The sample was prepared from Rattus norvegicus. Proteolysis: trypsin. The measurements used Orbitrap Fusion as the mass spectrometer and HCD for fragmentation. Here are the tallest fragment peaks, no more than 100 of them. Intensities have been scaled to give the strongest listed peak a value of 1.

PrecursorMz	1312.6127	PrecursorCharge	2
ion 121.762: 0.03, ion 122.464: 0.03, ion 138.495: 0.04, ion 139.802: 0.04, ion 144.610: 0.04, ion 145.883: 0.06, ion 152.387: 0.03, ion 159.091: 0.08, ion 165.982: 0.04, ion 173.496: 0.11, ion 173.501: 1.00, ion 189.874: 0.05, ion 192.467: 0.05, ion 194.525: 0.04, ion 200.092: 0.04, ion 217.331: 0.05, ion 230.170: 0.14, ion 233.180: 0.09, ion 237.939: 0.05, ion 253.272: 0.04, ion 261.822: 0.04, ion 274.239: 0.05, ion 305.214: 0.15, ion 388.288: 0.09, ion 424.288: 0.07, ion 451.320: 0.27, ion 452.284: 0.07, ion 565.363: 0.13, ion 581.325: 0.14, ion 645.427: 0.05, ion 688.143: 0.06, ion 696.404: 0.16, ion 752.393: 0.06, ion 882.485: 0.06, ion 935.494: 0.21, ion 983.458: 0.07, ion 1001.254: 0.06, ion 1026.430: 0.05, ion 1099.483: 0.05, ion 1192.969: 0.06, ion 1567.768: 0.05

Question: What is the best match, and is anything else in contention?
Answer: {"[TMTpro]-FEGNC[Carbamidomethyl]AEQDGSGWWMNK[TMTpro]": "99%"}

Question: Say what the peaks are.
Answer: {"imm W": 159.091, "tag ion": 305.214, "a1": 424.288, "y1": 451.320, "b1": 452.284, "y2": 565.363, "b2": 581.325, "y3": 696.404, "b4": 752.393, "y4": 882.485, "b6": 983.458}